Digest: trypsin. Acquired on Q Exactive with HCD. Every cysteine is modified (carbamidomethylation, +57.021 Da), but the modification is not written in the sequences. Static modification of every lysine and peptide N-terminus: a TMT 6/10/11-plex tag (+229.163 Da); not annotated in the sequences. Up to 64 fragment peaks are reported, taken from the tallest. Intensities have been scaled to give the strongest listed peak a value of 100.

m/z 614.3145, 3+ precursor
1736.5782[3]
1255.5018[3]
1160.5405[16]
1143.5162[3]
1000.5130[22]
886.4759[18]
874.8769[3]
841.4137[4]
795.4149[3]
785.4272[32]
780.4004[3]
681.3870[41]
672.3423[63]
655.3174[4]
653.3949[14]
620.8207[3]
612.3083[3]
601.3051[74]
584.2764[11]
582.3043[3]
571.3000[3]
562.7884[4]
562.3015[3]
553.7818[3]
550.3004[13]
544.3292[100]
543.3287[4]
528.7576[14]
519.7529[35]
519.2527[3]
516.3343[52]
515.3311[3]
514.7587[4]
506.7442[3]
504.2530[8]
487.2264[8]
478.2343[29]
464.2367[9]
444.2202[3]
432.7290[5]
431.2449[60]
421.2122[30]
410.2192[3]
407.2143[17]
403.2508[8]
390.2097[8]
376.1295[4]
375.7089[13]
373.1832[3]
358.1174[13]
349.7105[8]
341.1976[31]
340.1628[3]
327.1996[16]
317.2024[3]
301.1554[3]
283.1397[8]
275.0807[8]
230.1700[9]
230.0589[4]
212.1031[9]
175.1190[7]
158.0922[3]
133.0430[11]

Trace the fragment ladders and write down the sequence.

Precursor m/z = 614.3145, charge = 3+, neutral mass = 1839.922 Da.

For the y series, read from the C-terminus and start from water plus a proton (19.018):
y1 175.1190: +156.1012 = R
y? 390.2097: +215.0907 = a gap that may be N + T, or Q + S (this step gives no order)
y? 504.2530: +114.0433 = N
y? 601.3051: +97.0521 = P
y? 672.3423: +71.0372 = A
y? 785.4272: +113.0849 = L/I
y? 886.4759: +101.0487 = T
y? 1000.5130: +114.0371 = N
y? 1160.5405: +160.0275 = C(+57.02)
MH+ - last y ion: 680.39 = an unresolved gap

b ions, from the N-terminus, starting at a proton (1.007):
b1 317.2024: +316.1951 = S with the terminal +229.16
b2 431.2449: +114.0425 = N
b3 544.3292: +113.0843 = L/I
b4 681.3870: +137.0578 = H
b5 841.4137: +160.0267 = C(+57.02)

Putting the steps together: SNLHCNTLAPN[215.0907 Da]R. This is not a full sequence. Read L as L or I.

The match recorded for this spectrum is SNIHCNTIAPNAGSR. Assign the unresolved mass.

215.0907 = AGS (calculated 215.091)
The whole peptide comes to 1839.921 Da, against 1839.922 measured.

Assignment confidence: very high, 99%
Peak annotations: 175.1190 is y1, 390.2097 is y4, 504.2530 is y5, 601.3051 is y6, 301.1554 is y6²⁺, 672.3423 is y7, 785.4272 is y8, 886.4759 is y9, 1000.5130 is y10, 1160.5405 is y11, 317.2024 is b1, 431.2449 is b2, 544.3292 is b3, 681.3870 is b4, 341.1976 is b4²⁺, 841.4137 is b5, 421.2122 is b5²⁺, 478.2343 is b6²⁺, 528.7576 is b7²⁺, 620.8207 is b9²⁺, 158.0922 is y1-NH3, 373.1832 is y4-NH3, 487.2264 is y5-NH3, 584.2764 is y6-NH3, 655.3174 is y7-NH3, 1143.5162 is y11-NH3, 519.7529 is b7-H2O²⁺, 612.3083 is b9-NH3²⁺, 403.2508 is a2, 516.3343 is a3, 653.3949 is a4, 212.1031 is internal PN, 275.0807 is internal CN, 283.1397 is internal APN, 340.1628 is internal PNAG, 358.1174 is internal CNT-H2O, 376.1295 is internal CNT, 133.0430 is immonium C(cam), 230.1700 is tag ion